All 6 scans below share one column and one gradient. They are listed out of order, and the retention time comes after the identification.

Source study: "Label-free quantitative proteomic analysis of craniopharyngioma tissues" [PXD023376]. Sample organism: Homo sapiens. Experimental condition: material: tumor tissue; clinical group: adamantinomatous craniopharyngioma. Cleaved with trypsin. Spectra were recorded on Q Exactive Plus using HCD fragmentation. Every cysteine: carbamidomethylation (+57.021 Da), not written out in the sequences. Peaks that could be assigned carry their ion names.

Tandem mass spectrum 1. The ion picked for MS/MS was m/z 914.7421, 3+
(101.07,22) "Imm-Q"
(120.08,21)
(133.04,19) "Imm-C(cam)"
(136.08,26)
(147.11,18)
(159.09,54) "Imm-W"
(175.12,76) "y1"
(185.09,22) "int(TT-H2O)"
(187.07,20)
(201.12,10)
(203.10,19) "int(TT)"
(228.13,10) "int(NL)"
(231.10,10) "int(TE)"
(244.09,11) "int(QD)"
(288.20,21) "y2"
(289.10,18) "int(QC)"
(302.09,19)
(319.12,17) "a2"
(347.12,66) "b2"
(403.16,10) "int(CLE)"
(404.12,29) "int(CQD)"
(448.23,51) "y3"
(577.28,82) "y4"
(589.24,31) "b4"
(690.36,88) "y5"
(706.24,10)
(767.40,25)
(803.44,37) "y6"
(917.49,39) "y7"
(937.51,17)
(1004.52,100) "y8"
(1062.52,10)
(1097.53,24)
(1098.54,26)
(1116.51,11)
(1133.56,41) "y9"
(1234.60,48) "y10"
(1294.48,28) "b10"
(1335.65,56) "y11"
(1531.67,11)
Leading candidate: WCLESSQCQDLTTESNLLECIR - 0.99
tR = 195.4 min

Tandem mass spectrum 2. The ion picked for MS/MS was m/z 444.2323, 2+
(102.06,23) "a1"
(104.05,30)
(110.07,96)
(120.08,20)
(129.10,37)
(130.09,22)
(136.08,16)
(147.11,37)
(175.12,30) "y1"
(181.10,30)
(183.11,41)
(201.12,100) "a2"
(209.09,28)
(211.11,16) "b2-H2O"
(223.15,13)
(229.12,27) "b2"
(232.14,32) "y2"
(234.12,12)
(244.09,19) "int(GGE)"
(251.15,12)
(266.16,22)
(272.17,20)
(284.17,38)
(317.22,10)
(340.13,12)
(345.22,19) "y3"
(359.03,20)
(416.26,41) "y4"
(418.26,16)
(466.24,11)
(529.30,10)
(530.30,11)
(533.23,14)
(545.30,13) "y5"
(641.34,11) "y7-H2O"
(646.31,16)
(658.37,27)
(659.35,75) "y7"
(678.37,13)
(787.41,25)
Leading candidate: EVGGEALGR - 0.99
tR = 24.3 min

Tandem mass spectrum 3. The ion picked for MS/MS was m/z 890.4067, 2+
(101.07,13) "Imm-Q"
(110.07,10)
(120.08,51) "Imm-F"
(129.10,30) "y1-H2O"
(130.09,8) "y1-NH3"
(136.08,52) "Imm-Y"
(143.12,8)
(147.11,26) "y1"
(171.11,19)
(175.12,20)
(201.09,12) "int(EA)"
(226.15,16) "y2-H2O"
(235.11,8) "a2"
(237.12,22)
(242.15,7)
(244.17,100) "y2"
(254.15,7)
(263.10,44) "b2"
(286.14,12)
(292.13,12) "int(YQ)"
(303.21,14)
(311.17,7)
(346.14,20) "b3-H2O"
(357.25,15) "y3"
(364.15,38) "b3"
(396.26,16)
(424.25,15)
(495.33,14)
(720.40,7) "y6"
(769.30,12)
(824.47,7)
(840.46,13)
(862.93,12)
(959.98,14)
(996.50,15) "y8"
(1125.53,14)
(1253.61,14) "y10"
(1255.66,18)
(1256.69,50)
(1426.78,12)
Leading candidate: FDTYQEFEEAYIPK - 0.99
tR = 142.8 min

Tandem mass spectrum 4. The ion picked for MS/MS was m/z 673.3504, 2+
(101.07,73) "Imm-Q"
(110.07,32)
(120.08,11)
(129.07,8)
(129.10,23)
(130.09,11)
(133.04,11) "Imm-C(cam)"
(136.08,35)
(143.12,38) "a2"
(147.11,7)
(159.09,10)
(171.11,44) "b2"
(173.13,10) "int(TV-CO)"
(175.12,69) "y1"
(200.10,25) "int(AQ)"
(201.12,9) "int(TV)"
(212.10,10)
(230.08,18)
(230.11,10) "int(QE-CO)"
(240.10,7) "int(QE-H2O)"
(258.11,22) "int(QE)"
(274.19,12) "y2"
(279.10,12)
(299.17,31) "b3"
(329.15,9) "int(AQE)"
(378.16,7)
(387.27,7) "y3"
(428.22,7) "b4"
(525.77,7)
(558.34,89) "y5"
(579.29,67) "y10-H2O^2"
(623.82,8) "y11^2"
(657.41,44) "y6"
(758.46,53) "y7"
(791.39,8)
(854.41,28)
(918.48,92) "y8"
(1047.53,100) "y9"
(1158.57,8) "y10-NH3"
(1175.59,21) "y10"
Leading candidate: VAQECTVGNIVR - 0.99
tR = 39.9 min

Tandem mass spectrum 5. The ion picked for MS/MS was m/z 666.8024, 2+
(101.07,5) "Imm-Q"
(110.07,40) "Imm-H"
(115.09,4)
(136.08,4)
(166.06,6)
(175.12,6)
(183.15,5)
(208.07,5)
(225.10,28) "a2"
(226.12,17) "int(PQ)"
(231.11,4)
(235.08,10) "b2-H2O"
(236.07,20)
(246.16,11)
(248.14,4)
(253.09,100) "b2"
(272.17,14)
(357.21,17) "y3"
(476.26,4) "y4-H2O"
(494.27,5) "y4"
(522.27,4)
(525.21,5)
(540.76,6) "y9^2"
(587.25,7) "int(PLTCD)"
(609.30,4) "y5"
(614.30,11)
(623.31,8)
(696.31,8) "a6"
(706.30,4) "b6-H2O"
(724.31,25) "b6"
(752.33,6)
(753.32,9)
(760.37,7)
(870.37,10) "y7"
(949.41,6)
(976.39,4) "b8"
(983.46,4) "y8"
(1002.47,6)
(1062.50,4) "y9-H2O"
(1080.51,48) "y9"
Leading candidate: DHPLTCDHPQL - 0.99
tR = 37.1 min

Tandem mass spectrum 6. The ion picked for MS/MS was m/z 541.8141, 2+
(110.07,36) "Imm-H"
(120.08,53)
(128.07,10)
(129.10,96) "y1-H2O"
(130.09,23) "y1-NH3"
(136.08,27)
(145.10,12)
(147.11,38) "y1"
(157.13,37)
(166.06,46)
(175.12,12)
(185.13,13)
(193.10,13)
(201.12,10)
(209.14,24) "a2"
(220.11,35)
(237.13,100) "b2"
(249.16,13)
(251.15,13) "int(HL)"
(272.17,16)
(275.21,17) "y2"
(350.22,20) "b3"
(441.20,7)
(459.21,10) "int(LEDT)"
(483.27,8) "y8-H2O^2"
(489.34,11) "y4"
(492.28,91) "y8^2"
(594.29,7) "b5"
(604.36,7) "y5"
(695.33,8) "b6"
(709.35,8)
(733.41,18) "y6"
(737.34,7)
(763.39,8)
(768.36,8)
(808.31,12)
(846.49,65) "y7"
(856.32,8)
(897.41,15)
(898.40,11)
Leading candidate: VHLEDTLKK - 0.99
tR = 23.3 min